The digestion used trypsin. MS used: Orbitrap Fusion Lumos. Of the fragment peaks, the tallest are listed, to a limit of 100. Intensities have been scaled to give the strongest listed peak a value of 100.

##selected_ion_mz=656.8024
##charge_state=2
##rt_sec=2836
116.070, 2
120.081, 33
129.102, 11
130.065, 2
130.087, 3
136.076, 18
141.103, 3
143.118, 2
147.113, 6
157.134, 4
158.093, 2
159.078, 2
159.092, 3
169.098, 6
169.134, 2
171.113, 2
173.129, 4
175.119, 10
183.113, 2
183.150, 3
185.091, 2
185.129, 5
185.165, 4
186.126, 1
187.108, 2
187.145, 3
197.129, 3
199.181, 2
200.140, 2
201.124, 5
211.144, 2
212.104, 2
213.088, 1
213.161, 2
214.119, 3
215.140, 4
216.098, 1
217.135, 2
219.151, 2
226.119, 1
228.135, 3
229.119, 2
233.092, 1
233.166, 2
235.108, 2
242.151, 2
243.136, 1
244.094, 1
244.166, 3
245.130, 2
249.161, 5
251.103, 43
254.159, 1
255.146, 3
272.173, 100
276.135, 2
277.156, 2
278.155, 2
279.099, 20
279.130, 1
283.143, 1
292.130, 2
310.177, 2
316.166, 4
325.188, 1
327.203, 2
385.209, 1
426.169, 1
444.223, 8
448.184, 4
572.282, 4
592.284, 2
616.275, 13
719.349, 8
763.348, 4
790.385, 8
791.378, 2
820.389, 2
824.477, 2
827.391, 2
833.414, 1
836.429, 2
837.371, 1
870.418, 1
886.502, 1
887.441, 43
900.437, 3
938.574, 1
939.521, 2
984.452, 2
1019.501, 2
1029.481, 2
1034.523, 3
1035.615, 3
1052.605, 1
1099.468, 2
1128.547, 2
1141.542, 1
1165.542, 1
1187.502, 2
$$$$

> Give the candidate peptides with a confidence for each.
DYFPAFQGDPR
Probability: 0.99
Next best: nothing close

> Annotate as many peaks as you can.
175.119 = y1, 272.173 = y2, 444.223 = y4, 572.282 = y5, 719.349 = y6, 790.385 = y7, 887.441 = y8, 279.099 = b2, 426.169 = b3, 158.093 = y1-NH3, 255.146 = y2-NH3, 870.418 = y8-NH3, 251.103 = a2, 141.103 = internal PA-CO, 169.098 = internal PA, 185.091 = internal DP-CO, 213.088 = internal DP, 217.135 = internal FP-CO, 245.130 = internal FP, 276.135 = internal FQ, 316.166 = internal FPA, 448.184 = internal FQGD, 616.275 = internal PAFQGD, 120.081 = immonium F, 136.076 = immonium Y

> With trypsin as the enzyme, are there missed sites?
No.

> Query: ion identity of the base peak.
Assignment for m/z 272.173: y2, i.e. the last 2 residues (PR), charge 1+.

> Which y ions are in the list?
y1, y2, y4, y5, y6, y7 and y8.